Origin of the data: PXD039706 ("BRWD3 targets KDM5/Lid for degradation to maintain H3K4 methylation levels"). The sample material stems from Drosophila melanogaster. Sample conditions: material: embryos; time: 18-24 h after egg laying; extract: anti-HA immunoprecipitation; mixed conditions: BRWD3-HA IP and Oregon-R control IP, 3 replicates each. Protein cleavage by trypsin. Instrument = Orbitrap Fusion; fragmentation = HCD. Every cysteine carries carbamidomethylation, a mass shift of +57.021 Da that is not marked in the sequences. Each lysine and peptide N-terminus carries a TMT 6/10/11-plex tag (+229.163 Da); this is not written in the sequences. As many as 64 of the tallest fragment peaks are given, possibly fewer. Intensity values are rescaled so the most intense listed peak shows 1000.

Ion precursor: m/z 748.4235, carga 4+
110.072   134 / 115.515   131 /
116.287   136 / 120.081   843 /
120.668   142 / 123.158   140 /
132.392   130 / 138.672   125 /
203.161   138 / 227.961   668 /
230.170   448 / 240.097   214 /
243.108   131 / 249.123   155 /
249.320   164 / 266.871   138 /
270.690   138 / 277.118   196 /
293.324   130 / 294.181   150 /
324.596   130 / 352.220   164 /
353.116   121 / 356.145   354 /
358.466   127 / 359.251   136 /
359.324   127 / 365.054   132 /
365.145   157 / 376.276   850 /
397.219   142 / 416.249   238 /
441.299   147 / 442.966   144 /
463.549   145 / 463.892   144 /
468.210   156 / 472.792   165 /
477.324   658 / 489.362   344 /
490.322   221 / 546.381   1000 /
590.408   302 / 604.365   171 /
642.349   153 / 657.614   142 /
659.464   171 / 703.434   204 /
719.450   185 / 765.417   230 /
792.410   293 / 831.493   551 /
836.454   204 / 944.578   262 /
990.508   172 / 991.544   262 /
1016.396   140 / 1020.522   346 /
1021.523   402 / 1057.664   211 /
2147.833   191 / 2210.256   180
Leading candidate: LFVNQLLISATETTESPEELGLK, probable
Chemical formula: C129[13C]8H226N28[15N]2O43
Monoisotopic mass: 2989.6629 Da
Mass error: +0.7 ppm
Backbone bonds with an ion: 9 of 22
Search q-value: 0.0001
Source protein: Protein disks lost (dlt, Q8T626)
Organism: Drosophila melanogaster
Annotated peaks:
110.072   134 (none) / 115.515   131 (none) /
116.287   136 (none) / 120.081   843 (F immonium) /
120.668   142 (none) / 123.158   140 (none) /
132.392   130 (none) / 138.672   125 (none) /
203.161   138 (none) / 227.961   668 (none) /
230.170   448 (cleaved tag) / 240.097   214 (none) /
243.108   131 (none) / 249.123   155 (none) /
249.320   164 (none) / 266.871   138 (none) /
270.690   138 (none) / 277.118   196 (none) /
293.324   130 (none) / 294.181   150 (none) /
324.596   130 (none) / 352.220   164 (none) /
353.116   121 (none) / 356.145   354 (internal-PEE) /
358.466   127 (none) / 359.251   136 (y1-NH3) /
359.324   127 (none) / 365.054   132 (none) /
365.145   157 (none) / 376.276   850 (y1) /
397.219   142 (none) / 416.249   238 (none) /
441.299   147 (none) / 442.966   144 (none) /
463.549   145 (none) / 463.892   144 (none) /
468.210   156 (none) / 472.792   165 (none) /
477.324   658 (none) / 489.362   344 (y2) /
490.322   221 (b2) / 546.381   1000 (y3) /
590.408   302 (none) / 604.365   171 (none) /
642.349   153 (none) / 657.614   142 (none) /
659.464   171 (y4) / 703.434   204 (b4) /
719.450   185 (none) / 765.417   230 (none) /
792.410   293 (none) / 831.493   551 (b5) /
836.454   204 (none) / 944.578   262 (b6) /
990.508   172 (none) / 991.544   262 (none) /
1016.396   140 (none) / 1020.522   346 (none) /
1021.523   402 (none) / 1057.664   211 (b7) /
2147.833   191 (none) / 2210.256   180 (none)